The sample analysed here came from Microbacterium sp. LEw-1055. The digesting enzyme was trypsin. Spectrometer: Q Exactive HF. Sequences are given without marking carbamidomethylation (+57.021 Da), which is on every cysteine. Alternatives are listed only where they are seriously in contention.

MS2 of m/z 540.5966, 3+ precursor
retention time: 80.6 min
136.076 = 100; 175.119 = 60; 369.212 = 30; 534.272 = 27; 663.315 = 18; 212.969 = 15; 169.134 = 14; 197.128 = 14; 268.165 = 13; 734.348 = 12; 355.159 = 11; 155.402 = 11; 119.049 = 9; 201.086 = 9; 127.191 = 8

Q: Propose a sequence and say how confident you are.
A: PVATPEQYAEMLDR (confident, 99%)

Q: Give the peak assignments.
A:
ion	m/z
imm(Y)	136.08
y1	175.12
b4	369.21
y4	534.27
y5	663.32
a2	169.13
b2	197.13
b3	268.17
y6	734.35
int. PEQ	355.16
int. AE	201.09

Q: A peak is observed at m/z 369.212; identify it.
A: The signal at m/z 369.212 corresponds to b4, namely the first 4 residues (PVAT), charge 1+.

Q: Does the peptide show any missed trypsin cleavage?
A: Zero missed sites.

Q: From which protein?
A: Fructose-bisphosphate aldolase (DC432_14190, A0A2T7VZ65, Microbacterium testaceum), residues 2 to 15 (not unique: other genes encoding it, 1).

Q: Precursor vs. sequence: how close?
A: By calculation the m/z is 540.5960, which means an error of +1.1 ppm.